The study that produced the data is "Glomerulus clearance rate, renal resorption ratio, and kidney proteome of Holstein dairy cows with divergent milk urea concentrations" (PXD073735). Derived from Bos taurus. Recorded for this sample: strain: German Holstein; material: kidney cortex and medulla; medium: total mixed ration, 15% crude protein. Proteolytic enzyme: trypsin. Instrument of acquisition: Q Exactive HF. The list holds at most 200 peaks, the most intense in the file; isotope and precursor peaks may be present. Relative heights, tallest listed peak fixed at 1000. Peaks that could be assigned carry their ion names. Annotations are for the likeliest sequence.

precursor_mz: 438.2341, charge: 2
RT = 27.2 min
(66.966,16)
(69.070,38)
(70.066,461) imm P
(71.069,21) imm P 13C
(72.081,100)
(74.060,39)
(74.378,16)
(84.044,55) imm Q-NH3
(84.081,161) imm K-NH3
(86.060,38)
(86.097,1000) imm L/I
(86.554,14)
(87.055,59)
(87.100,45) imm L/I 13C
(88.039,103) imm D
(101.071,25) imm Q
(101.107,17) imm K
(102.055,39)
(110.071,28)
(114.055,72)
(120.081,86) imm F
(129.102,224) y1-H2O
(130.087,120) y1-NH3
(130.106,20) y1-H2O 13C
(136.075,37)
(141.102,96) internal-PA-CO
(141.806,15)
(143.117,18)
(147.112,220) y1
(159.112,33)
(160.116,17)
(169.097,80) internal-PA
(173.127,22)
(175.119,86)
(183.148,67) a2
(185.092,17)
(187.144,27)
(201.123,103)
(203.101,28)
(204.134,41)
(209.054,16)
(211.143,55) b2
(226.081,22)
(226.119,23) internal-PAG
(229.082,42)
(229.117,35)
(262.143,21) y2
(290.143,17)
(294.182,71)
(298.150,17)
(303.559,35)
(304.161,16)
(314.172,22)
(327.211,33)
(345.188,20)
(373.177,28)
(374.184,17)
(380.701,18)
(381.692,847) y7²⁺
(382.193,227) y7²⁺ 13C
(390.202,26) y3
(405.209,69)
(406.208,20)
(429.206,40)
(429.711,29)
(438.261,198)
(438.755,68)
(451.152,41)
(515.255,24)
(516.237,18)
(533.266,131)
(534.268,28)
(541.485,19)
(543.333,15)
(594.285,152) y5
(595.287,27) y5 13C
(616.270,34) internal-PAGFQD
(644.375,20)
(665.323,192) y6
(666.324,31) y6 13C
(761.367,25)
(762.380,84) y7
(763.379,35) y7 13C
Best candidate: IPAGFQDK [99%]
Modified residues: none | Molecular formula: C40H62N10O12 | Explained intensity: 69% | Source protein: Flavin-containing monooxygenase (FMO4, G5E5J8) | Location: 178-185 | Species: Bos taurus | Precursor neutral mass: 874.454 Da